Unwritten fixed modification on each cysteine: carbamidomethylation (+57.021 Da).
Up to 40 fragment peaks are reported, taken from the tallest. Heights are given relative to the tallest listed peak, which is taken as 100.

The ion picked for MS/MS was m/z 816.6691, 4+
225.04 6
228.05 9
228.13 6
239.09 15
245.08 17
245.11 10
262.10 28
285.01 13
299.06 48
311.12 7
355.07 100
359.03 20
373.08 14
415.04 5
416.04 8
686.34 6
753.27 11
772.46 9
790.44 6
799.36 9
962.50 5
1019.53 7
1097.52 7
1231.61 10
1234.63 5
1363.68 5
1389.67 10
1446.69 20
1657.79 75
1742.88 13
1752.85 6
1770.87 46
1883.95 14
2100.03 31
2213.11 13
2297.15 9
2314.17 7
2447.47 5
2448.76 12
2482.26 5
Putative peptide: ARKIWCFGPDGTGPNILTDITKGVQYLNE
Confidence: high
Molecular formula: C146H227N39O44S | Bond coverage: 12 of 28 | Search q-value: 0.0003 | Source protein: Elongation factor 2 (EEF2, P13639) | Location: 646-674 | Taxon: Homo sapiens | Stretches of unproven order: A1-F7, P9-D10, G11-T12, P14-N15, T18-D19, K22-L27, N28-E29
Peaks accounted for:
225.04 6 n/a
228.05 9 n/a
228.13 6 internal NI
239.09 15 n/a
245.08 17 y_2-NH3
245.11 10 n/a
262.10 28 y_2
285.01 13 n/a
299.06 48 n/a
311.12 7 n/a
355.07 100 n/a
359.03 20 n/a
373.08 14 n/a
415.04 5 n/a
416.04 8 n/a
686.34 6 b_12-H2O++
753.27 11 n/a
772.46 9 n/a
790.44 6 n/a
799.36 9 n/a
962.50 5 b_7
1019.53 7 b_8
1097.52 7 n/a
1231.61 10 b_10
1234.63 5 n/a
1363.68 5 n/a
1389.67 10 b_12
1446.69 20 b_13
1657.79 75 b_15
1742.88 13 a_16
1752.85 6 b_16-H2O
1770.87 46 b_16
1883.95 14 b_17
2100.03 31 b_19
2213.11 13 b_20
2297.15 9 b_21-NH3
2314.17 7 b_21
2447.47 5 n/a
2448.76 12 n/a
2482.26 5 b_23-NH3

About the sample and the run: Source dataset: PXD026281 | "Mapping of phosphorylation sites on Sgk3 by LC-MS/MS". The sample was sourced from Homo sapiens. Conditions of this sample: strain: HEK 293T cells (expression host); material: purified recombinant Sgk3 protein; extract: GluC digest. Proteins were digested with Glu-C. Note that the instrument was Q Exactive. Multiply charged fragments may be listed at their singly charged m/z, since the data were charge-deconvoluted.